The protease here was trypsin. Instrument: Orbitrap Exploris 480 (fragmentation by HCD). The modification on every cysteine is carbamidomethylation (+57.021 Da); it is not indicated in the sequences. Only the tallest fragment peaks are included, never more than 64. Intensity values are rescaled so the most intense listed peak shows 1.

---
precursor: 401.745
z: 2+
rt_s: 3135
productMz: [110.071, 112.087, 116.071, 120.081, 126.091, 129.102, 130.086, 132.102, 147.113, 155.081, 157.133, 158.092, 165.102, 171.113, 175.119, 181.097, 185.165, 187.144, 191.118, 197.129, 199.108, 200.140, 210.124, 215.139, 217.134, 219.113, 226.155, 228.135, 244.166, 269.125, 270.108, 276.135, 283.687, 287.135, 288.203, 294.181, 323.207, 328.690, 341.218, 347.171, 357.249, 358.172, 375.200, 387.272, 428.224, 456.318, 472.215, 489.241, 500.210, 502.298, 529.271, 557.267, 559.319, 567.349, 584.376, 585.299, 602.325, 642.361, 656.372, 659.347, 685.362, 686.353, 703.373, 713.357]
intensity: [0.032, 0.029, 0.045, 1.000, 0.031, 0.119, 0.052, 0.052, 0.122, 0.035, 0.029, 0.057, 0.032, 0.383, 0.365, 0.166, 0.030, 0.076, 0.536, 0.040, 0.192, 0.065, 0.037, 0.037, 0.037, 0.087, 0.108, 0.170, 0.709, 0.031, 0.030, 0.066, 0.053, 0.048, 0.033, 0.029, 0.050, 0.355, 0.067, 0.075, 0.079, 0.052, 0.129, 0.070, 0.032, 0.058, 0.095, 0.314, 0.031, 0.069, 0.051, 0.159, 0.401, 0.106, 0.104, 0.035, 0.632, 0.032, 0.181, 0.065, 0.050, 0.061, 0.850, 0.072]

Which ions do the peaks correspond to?
imm(F) (120.081); y(1)-H2O (129.102); y(1)-NH3 (130.086); y(1) (147.113); a(2) (191.118); b(2) (219.113); y(2)-H2O (226.155); y(2) (244.166); internal QVI (341.218); b(3) (347.171); y(3) (357.249); internal FQV (375.200); b(4)-H2O (428.224); y(4) (456.318); b(5) (559.319); y(5)-NH3 (567.349); y(5) (584.376); b(6) (656.372)

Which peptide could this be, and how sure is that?
AFQVIPK [95%]

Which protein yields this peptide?
Thiamine-binding protein (GQ588_06455, A0A857DHP1), residues 7 to 13.

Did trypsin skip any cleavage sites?
None.

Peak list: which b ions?
b2, b3, b5 and b6.

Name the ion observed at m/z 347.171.
Assignment for m/z 347.171: b(3), i.e. the first 3 residues (AFQ), charge 1+.